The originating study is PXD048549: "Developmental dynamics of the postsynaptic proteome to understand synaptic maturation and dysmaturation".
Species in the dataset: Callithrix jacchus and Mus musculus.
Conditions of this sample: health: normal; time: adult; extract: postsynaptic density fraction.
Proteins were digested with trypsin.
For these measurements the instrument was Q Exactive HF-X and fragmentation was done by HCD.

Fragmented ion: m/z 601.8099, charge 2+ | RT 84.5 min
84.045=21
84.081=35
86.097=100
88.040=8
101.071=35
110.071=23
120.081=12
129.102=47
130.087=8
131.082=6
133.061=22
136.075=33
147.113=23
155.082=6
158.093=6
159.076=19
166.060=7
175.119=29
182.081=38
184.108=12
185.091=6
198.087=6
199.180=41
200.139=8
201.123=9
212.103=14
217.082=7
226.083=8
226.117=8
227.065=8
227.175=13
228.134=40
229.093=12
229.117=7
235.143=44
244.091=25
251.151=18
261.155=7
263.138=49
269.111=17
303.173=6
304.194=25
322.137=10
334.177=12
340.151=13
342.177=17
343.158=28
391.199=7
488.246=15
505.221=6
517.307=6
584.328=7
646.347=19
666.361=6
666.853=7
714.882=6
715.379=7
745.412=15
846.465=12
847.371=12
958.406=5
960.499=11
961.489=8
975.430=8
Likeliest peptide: KDLMLNPDTR
Estimated probability: 0.65
Other possibilities: LLQDVQDENK selected as M+1, probability 0.20
Neutral mass: 1201.605 Da
Ion assignments for the first candidate:
84.045=21 = none
84.081=35 = K-NH3 immonium
86.097=100 = L/I immonium
88.040=8 = D immonium
101.071=35 = none
110.071=23 = none
120.081=12 = none
129.102=47 = none
130.087=8 = none
131.082=6 = none
133.061=22 = none
136.075=33 = none
147.113=23 = none
155.082=6 = none
158.093=6 = y1-NH3
159.076=19 = none
166.060=7 = none
175.119=29 = y1
182.081=38 = none
184.108=12 = none
185.091=6 = none
198.087=6 = none
199.180=41 = none
200.139=8 = none
201.123=9 = none
212.103=14 = none
217.082=7 = none
226.083=8 = none
226.117=8 = b2-H2O
227.065=8 = none
227.175=13 = none
228.134=40 = none
229.093=12 = none
229.117=7 = none
235.143=44 = none
244.091=25 = none
251.151=18 = none
261.155=7 = none
263.138=49 = none
269.111=17 = none
303.173=6 = none
304.194=25 = none
322.137=10 = none
334.177=12 = none
340.151=13 = none
342.177=17 = none
343.158=28 = none
391.199=7 = y3
488.246=15 = b4
505.221=6 = none
517.307=6 = none
584.328=7 = none
646.347=19 = none
666.361=6 = none
666.853=7 = none
714.882=6 = none
715.379=7 = b6
745.412=15 = none
846.465=12 = none
847.371=12 = none
958.406=5 = none
960.499=11 = none
961.489=8 = none
975.430=8 = none